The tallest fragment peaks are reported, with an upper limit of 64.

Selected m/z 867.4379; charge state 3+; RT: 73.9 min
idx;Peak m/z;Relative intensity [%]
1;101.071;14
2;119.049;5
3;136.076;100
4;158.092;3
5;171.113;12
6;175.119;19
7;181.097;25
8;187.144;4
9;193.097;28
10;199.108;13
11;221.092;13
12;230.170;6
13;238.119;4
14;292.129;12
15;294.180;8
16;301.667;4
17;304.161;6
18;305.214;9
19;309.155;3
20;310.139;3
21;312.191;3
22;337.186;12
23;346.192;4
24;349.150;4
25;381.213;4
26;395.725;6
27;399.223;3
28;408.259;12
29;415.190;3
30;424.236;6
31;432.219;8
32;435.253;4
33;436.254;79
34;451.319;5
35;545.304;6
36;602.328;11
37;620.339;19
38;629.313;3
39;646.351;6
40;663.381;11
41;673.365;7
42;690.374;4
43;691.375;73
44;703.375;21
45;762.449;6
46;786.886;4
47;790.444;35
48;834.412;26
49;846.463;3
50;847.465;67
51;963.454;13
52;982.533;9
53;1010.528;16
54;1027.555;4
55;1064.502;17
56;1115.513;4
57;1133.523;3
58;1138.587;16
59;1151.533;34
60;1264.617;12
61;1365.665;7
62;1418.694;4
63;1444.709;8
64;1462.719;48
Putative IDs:
  (tmtpro)-MPSAVGYQPTLSTEMGTLQER | 99%
Mods: a TMTpro tag on the N-terminus
Calculated mass: 2599.2947 Da
Error: -1.1 ppm
Intensity explained: 91%
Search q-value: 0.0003
Organism: Arabidopsis thaliana
Residues the ladder does not order: P2-S3
Peaks accounted for:
mz,ion
175.119,y1
304.161,y2
432.219,y3
545.304,y4
646.351,y5
703.375,y6
834.412,y7
963.454,y8
1064.502,y9
1151.533,y10
1264.617,y11
1365.665,y12
1462.719,y13
436.254,b1
620.339,b3
691.375,b4
790.444,b5
847.465,b6
1010.528,b7
1138.587,b8
158.092,y1-NH3
415.190,y3-NH3
1133.523,y10-H2O
1444.709,y13-H2O
786.886,y14-H2O^2
602.328,b3-H2O
673.365,b4-H2O
408.259,a1
663.381,a4
762.449,a5
982.533,a7
171.113,internal AV
181.097,internal PT-H2O
193.097,internal GY-CO
199.108,internal PT
221.092,internal GY
292.129,internal YQ
294.180,internal PTL-H2O
312.191,internal PTL
349.150,internal GYQ
399.223,internal PTLS
629.313,internal PTLSTE
101.071,immonium Q
136.076,immonium Y
305.214,intact tag

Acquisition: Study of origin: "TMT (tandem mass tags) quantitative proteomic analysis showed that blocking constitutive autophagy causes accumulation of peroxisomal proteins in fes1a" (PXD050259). The sample is from Arabidopsis thaliana. Sample details: material: seedlings; medium: MS solid medium. Peptides were produced with trypsin as the protease. Spectra were acquired by HCD fragmentation; the instrument was Q Exactive HF.